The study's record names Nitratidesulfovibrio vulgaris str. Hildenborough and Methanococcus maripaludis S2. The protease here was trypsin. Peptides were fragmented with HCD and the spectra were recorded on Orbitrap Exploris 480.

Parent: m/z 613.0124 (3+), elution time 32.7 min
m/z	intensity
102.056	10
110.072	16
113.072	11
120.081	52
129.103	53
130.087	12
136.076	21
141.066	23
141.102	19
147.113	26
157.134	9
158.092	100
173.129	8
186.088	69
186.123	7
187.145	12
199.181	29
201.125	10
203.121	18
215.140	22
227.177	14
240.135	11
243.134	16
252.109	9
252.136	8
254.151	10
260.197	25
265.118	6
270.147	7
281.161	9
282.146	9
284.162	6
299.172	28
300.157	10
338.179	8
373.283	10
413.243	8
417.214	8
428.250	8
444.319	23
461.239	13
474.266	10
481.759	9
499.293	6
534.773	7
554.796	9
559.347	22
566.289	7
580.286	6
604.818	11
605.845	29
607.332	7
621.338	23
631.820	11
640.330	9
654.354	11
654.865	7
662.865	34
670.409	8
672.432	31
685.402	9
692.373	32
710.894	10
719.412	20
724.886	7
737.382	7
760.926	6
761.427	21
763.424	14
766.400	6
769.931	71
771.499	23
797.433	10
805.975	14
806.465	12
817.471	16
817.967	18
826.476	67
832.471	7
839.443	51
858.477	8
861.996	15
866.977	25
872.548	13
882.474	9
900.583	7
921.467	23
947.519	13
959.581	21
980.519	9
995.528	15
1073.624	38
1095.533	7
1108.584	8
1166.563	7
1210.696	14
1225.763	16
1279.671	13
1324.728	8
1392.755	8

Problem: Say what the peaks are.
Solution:
- 147.113: y1
- 260.197: y2
- 373.283: y3
- 187.145: y3^2+
- 444.319: y4
- 559.347: y5
- 672.432: y6
- 771.499: y7
- 872.548: y8
- 959.581: y9
- 1073.624: y10
- 605.845: y11^2+
- 1324.728: y12
- 662.865: y12^2+
- 719.412: y13^2+
- 769.931: y14^2+
- 826.476: y15^2+
- 861.996: y16^2+
- 186.088: b2
- 299.172: b3
- 129.103: y1-18
- 130.087: y1-17
- 654.354: y12-17^2+
- 710.894: y13-17^2+
- 760.926: y14-18^2+
- 761.427: y14-17^2+
- 817.471: y15-18^2+
- 817.967: y15-17^2+
- 281.161: b3-18
- 282.146: b3-17
- 158.092: a2
- 607.332: p-17^3+
- 173.129: int TV-28
- 199.181: int LL-28
- 201.125: int TV
- 215.140: int LT
- 227.177: int LL
- 252.109: int NH
- 300.157: int IDA
- 413.243: int IDAL
- 110.072: H immonium

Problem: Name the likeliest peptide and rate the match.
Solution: NALTINHNSTVIDALLK
Confidence in the match: confident

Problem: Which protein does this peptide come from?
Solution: CBS domain-containing protein (MMP0101, Q6M117, Methanococcus maripaludis), residues 106 to 122.

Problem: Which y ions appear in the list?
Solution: y1, y2, y3, y4, y5, y6, y7, y8, y9, y10, y11, y12, y13, y14, y15 and y16.

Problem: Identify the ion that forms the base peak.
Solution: Ion: a2. m/z: 158.092. Corresponds to the first 2 residues (NA), charge 1+, minus CO.

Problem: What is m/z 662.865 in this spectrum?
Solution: You are looking at y12^2+ at m/z 662.865, which corresponds to the last 12 residues (NHNSTVIDALLK), charge 2+.